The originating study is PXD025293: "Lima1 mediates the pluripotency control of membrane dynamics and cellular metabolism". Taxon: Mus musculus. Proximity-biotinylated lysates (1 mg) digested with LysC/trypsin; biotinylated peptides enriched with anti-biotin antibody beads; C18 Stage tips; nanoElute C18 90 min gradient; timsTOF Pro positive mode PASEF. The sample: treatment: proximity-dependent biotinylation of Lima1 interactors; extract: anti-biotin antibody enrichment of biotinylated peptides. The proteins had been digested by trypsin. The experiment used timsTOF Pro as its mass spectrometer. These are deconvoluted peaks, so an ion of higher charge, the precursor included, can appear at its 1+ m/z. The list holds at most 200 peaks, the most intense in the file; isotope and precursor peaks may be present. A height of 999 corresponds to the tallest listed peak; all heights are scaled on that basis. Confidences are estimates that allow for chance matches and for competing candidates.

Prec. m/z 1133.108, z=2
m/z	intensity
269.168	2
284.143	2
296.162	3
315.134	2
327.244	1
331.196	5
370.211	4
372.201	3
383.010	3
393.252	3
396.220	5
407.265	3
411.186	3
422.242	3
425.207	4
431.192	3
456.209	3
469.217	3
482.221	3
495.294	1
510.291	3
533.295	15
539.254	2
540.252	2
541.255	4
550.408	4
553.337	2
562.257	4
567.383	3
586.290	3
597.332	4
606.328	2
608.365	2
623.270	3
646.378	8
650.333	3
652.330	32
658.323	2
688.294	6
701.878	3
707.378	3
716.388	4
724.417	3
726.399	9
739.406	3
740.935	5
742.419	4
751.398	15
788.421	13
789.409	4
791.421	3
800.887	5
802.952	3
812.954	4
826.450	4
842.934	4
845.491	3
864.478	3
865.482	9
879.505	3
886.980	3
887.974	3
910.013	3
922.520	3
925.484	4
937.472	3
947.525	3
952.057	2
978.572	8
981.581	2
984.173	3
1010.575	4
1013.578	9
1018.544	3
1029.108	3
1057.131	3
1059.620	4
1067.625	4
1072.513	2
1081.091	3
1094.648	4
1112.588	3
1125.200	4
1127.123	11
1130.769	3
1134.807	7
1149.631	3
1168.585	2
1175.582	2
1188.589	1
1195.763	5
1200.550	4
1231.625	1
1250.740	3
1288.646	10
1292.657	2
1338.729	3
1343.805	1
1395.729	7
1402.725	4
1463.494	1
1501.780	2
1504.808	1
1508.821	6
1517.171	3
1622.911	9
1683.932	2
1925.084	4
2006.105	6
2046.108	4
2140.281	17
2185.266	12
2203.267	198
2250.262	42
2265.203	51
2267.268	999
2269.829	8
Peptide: (-17.03)-QLAENLVIIGGTSM(+15.99)LPGFLHR
P(correct): 0.60
Also possible: none found
Measured neutral mass: 2264.201 Da
Labelled peaks:
mz,ion
296.162,b3
425.207,b4
539.254,b5
652.330,b6
726.399,y6
751.398,b7
864.478,b8
922.520,y8-CH4SO
1231.625,y11
1288.646,y12
2265.203,p